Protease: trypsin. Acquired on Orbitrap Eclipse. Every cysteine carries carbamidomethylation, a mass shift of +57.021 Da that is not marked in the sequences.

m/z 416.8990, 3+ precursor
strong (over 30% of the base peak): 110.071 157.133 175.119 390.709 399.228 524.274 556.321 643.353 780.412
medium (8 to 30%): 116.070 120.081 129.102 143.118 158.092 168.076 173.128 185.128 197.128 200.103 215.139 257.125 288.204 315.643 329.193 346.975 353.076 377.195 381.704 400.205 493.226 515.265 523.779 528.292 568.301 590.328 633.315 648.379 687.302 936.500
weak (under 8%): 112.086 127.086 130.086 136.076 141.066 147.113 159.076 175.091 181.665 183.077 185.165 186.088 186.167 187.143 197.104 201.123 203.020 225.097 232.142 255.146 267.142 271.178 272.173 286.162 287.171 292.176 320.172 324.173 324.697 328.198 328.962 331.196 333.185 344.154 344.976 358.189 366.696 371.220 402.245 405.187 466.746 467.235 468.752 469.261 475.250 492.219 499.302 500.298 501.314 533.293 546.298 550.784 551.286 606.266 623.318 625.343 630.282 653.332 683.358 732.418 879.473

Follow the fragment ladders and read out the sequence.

The precursor has m/z 416.8990 and charge 3+, which gives a neutral mass of 1247.675 Da.

Starting from water plus a proton (19.018), the y series reads from the C-terminus:
y1 116.070: +97.052 = P
y2 272.173: +156.103 = R
y3 329.193: +57.020 = G
y5 499.302: +170.109 = maybe A + V, or G + L/I; order not shown
y6 556.321: +57.019 = G
y7 643.353: +87.032 = S
y8 780.412: +137.059 = H
y9 879.473: +99.061 = V
y10 936.500: +57.027 = G
Subtracting the last y ion from MH+: 312.18 = a mass that would fit R + R

So far the sequence reads (312.18 Da)GVHSG(170.109 Da)GRP, with masses in place of the unread parts.

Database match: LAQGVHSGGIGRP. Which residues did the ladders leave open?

The gap of 312.18 is LAQ, calculated 312.180.
The gap of 170.109 is GI, calculated 170.106.
The whole peptide comes to 1247.673 Da, against 1247.675 measured.

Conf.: near certain
What each peak is: y1 = 116.070, y2 = 272.173, y3 = 329.193, y5 = 499.302, y6 = 556.321, y7 = 643.353, y8 = 780.412, y8++ = 390.709, y9 = 879.473, y10 = 936.500, y10++ = 468.752, y12++ = 568.301, b2 = 185.128, y2-NH3 = 255.146, y7-H2O = 625.343, y8-H2O++ = 381.704, y11-H2O++ = 523.779, y11-NH3++ = 524.274, b8-H2O++ = 366.696, a2 = 157.133, internal QG-CO = 158.092, internal QG = 186.088, internal HS-CO = 197.104, internal AQ = 200.103, internal HS = 225.097, internal AQG = 257.125, imm H = 110.071, imm R-NH3 = 112.086